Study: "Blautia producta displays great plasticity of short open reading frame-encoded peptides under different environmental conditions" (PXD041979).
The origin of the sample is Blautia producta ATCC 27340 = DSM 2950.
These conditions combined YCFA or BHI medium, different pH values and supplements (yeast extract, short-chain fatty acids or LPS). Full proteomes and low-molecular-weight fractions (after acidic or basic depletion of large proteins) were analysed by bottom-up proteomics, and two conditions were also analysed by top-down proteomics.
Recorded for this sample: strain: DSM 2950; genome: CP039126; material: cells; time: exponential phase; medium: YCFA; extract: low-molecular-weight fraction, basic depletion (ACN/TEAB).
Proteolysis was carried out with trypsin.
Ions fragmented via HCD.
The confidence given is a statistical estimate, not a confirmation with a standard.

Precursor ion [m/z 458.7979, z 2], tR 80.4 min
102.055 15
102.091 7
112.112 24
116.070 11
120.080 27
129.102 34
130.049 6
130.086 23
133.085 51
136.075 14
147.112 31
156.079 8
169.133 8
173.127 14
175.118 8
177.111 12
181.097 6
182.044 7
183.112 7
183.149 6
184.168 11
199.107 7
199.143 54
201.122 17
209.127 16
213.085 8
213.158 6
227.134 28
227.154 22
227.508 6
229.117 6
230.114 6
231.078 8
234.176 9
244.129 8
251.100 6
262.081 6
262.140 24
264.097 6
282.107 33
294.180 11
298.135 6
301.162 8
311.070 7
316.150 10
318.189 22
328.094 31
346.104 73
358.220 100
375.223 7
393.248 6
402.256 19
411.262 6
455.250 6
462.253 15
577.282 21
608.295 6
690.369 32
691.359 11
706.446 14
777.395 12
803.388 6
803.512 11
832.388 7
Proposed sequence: IPTVLVFK
Confidence in the match: 90%
Could also be: none found
PTMs: none; Molecular formula: C46H77N9O10; Monoisotopic mass: 915.5793 Da; Explained intensity: 17%; Backbone bonds with an ion: 6 of 7; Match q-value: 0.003; From protein: Thioredoxin (trxA, A0ABX6J4H9); Protein positions: 73-80; Protein's organism: Blautia producta; Neutral mass: 915.581 Da; Cleavage: one end was not made by the enzyme
Labelled peaks:
102.055 15 <?>
102.091 7 <?>
112.112 24 <?>
116.070 11 <?>
120.080 27 <immonium F>
129.102 34 <y1-H2O>
130.049 6 <?>
130.086 23 <y1-NH3>
133.085 51 <?>
136.075 14 <?>
147.112 31 <y1>
156.079 8 <?>
169.133 8 <?>
173.127 14 <?>
175.118 8 <?>
177.111 12 <?>
181.097 6 <?>
182.044 7 <?>
183.112 7 <?>
183.149 6 <a2>
184.168 11 <?>
199.107 7 <?>
199.143 54 <?>
201.122 17 <?>
209.127 16 <?>
213.085 8 <?>
213.158 6 <?>
227.134 28 <?>
227.154 22 <?>
227.508 6 <?>
229.117 6 <?>
230.114 6 <?>
231.078 8 <?>
234.176 9 <?>
244.129 8 <?>
251.100 6 <?>
262.081 6 <?>
262.140 24 <?>
264.097 6 <?>
282.107 33 <?>
294.180 11 <y2>
298.135 6 <?>
301.162 8 <?>
311.070 7 <?>
316.150 10 <?>
318.189 22 <?>
328.094 31 <?>
346.104 73 <?>
358.220 100 <?>
375.223 7 <?>
393.248 6 <y3>
402.256 19 <y7^2>
411.262 6 <b4>
455.250 6 <?>
462.253 15 <?>
577.282 21 <?>
608.295 6 <?>
690.369 32 <?>
691.359 11 <?>
706.446 14 <y6>
777.395 12 <?>
803.388 6 <?>
803.512 11 <?>
832.388 7 <?>